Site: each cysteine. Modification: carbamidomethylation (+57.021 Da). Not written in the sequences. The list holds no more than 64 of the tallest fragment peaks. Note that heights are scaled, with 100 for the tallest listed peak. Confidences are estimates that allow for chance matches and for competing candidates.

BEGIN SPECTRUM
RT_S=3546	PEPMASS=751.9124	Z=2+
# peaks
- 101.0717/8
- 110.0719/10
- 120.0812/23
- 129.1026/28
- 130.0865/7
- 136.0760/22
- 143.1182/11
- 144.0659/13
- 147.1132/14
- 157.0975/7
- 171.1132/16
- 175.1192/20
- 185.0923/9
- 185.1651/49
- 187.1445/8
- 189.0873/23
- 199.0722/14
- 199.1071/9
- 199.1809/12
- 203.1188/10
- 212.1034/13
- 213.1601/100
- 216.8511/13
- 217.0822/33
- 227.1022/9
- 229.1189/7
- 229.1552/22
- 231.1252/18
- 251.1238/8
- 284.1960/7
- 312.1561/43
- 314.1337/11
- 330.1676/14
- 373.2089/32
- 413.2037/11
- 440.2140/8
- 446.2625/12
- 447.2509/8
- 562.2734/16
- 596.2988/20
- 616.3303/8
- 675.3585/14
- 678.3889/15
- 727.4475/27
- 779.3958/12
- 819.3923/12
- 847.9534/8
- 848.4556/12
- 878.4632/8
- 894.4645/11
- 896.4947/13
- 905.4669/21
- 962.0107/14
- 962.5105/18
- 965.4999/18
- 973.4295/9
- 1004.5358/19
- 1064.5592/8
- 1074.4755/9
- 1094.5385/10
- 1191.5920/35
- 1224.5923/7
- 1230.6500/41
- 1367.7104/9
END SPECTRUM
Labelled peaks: 147.11 -> y1 +K, 373.21 -> y3 +PE, 616.33 -> y6 +SGV, 779.40 -> y7 +Y, 878.46 -> y8 +V, 1094.54 -> y10 +SE, 1191.59 -> y11 +P, 596.30 -> y11^2, 213.16 -> b2 +VL, 129.10 -> y1-H2O, 130.09 -> y1-NH3, 185.17 -> a2, 314.13 -> internal PSE, 413.20 -> internal VPSE, 136.08 -> immonium Y
Best match: VLVPSEVYSGVPEK (98%)
Modified residues: none
Calculated mass: 1501.8028 Da
Intensity explained: 34%
Bonds covered: 8 of 13
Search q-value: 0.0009
Cleavage: one end was not made by the enzyme
Stretches of unproven order: V1-L2, S5-E6, S9-V11, P12-E13

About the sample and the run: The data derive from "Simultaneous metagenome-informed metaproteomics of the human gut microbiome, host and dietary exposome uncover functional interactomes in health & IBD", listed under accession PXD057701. The study's record names Homo sapiens and Mus musculus. Digestion protease: trypsin. Acquired with HCD fragmentation.